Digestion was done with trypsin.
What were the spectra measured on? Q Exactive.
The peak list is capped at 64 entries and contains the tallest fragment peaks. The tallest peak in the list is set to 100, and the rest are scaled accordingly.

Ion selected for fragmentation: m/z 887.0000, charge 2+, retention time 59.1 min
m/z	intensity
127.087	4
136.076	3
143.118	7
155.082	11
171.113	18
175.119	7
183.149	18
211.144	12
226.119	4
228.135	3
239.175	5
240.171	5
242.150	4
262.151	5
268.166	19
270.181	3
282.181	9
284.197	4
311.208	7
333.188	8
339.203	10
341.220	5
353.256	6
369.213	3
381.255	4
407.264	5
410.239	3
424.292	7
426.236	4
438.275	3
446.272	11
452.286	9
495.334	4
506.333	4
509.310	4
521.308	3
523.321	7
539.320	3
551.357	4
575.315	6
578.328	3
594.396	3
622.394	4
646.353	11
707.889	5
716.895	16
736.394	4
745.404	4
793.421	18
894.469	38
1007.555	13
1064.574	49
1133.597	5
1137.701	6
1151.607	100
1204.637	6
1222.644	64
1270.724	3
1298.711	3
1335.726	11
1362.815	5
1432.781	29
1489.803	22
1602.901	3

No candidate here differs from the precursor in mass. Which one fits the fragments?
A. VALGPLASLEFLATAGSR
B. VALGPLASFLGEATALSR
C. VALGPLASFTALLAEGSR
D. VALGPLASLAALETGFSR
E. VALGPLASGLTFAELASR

Option E. Matching b and y ions: 17 for A, 18 for B, 17 for C, 17 for D and 24 for E.

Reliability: 0.99
Assigned peaks: y11 at 1151.607, y12 at 1222.644, y10 at 1064.574, y8 at 894.469, y14 at 1432.781, y15 at 1489.803, LGP internal at 268.166, PL-CO internal at 183.149, y7 at 793.421, b2 at 171.113, y14++ at 716.895, y9 at 1007.555, PL internal at 211.144, y13 at 1335.726, GP internal at 155.082, y6 at 646.353, y4 at 446.272, ALGP internal at 339.203, PLA internal at 282.181, y3 at 333.188, a2 at 143.118, y1 at 175.119, y5 at 575.315, y12-H2O at 1204.637, y11-H2O at 1133.597, b4 at 341.220, y14-H2O++ at 707.889, y2 at 262.151, ALG internal at 242.150, GP-CO internal at 127.087, y15++ at 745.404, b7 at 622.394, b3 at 284.197, y15-H2O++ at 736.394, b6 at 551.357, PLASG internal at 426.236, b5 at 438.275, PLASGL internal at 539.320, PLAS internal at 369.213, a7 at 594.396, y16 at 1602.901